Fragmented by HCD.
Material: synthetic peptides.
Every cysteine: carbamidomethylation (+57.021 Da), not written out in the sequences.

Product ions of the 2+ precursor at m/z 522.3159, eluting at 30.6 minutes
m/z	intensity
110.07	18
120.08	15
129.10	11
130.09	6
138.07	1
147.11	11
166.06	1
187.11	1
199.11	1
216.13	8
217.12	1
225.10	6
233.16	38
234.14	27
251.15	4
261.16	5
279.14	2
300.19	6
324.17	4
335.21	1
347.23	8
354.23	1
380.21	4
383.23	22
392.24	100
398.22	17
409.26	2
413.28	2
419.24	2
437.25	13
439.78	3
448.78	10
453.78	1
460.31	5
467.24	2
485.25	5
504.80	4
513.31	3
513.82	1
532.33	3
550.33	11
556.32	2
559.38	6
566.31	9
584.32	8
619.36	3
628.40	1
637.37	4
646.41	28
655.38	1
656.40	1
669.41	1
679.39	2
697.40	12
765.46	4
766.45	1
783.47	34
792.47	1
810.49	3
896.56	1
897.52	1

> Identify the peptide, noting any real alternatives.
FIHSVIISK (almost certain, 99%)

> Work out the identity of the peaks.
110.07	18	imm H
120.08	15	imm F
129.10	11	y1-H2O
130.09	6	y1-NH3
138.07	1	unassigned
147.11	11	y1
166.06	1	unassigned
187.11	1	internal-SV
199.11	1	unassigned
216.13	8	y2-H2O
217.12	1	y2-NH3
225.10	6	internal-HS
233.16	38	a2
234.14	27	y2
251.15	4	internal-IH
261.16	5	b2
279.14	2	unassigned
300.19	6	internal-SVI
324.17	4	internal-HSV
335.21	1	unassigned
347.23	8	y3
354.23	1	unassigned
380.21	4	b3-H2O
383.23	22	y7-H2O++
392.24	100	y7++
398.22	17	b3
409.26	2	unassigned
413.28	2	internal-SVII
419.24	2	unassigned
437.25	13	internal-IHSV
439.78	3	y8-H2O++
448.78	10	y8++
453.78	1	unassigned
460.31	5	y4
467.24	2	b4-H2O
485.25	5	b4
504.80	4	unassigned
513.31	3	prec-H2O++
513.82	1	unassigned
532.33	3	unassigned
550.33	11	unassigned
556.32	2	a5
559.38	6	y5
566.31	9	b5-H2O
584.32	8	b5
619.36	3	unassigned
628.40	1	y6-H2O
637.37	4	unassigned
646.41	28	y6
655.38	1	unassigned
656.40	1	unassigned
669.41	1	a6
679.39	2	b6-H2O
697.40	12	b6
765.46	4	y7-H2O
766.45	1	y7-NH3
783.47	34	y7
792.47	1	b7-H2O
810.49	3	b7
896.56	1	y8
897.52	1	b8

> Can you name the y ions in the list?
y1, y2, y3, y4, y5, y6, y7 and y8.

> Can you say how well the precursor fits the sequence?
The error is -0.3 ppm relative to the theoretical m/z of 522.3160.